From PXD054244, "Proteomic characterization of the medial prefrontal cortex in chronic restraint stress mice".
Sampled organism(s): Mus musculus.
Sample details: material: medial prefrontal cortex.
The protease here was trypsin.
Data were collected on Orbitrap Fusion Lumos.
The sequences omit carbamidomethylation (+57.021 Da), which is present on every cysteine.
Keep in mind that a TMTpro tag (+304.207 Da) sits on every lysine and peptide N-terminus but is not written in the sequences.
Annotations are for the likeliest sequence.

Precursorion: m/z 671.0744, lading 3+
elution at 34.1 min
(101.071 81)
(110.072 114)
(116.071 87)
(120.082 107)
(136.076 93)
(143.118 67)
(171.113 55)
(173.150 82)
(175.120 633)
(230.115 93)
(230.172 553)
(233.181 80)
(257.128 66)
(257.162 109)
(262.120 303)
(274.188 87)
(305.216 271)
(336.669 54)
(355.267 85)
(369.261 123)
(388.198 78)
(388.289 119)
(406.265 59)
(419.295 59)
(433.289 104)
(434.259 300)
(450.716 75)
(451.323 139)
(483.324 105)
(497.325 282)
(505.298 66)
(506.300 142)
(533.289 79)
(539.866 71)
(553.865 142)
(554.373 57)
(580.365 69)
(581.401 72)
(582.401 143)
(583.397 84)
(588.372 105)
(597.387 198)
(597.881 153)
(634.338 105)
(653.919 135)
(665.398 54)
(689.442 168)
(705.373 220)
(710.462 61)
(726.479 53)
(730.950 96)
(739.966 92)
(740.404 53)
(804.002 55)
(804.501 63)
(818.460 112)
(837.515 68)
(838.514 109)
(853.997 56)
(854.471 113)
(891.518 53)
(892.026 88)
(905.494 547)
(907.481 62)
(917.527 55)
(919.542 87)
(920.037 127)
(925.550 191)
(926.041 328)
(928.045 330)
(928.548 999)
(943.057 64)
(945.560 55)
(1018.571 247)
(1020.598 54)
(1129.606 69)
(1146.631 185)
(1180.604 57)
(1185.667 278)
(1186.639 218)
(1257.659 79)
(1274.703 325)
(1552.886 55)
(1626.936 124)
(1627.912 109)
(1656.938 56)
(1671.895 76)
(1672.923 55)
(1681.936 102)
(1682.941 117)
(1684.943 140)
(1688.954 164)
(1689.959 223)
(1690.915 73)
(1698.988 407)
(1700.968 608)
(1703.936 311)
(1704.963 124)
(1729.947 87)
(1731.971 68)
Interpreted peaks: 175.120 [y1]; 905.494 [y8]; 1274.703 [y11]; 497.325 [b3^2]; 305.216 [cleaved tag]; 1018.571 [y9]; 705.373 [y6]; 597.387 [b5^2]; 1146.631 [y10]; 689.442 [b7^2]; 553.865 [b4^2]; 653.919 [b6^2]; 369.261 [b1^2]; 818.460 [y7]; 257.162 [y2-17]; 634.338 [y5]; 588.372 [b5-18^2]; 433.289 [b2^2]; 730.950 [b8-18^2]; 739.966 [b8^2]; 274.188 [y2]; 101.071 [imm. Q]; 533.289 [y4]; 1257.659 [y11-17]; 388.198 [y3-17]; 1129.606 [y10-17]; 804.501 [b9^2 iso1]; 804.002 [b9^2]; 665.398 [prec-17^3]
Peptide: KQQISLATQMVR
Conf.: 0.99
Formula: C75[13C]14H157N21[15N]4O24S
Calculated monoisotopic mass: 2010.1905 Da
Mass error: +5.4 ppm
Explained intensity: 33%
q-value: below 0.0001
From protein: T-complex protein 1 subunit epsilon (Cct5, P80316)
Position in protein: 514-525
Precursor neutral mass: 2010.201 Da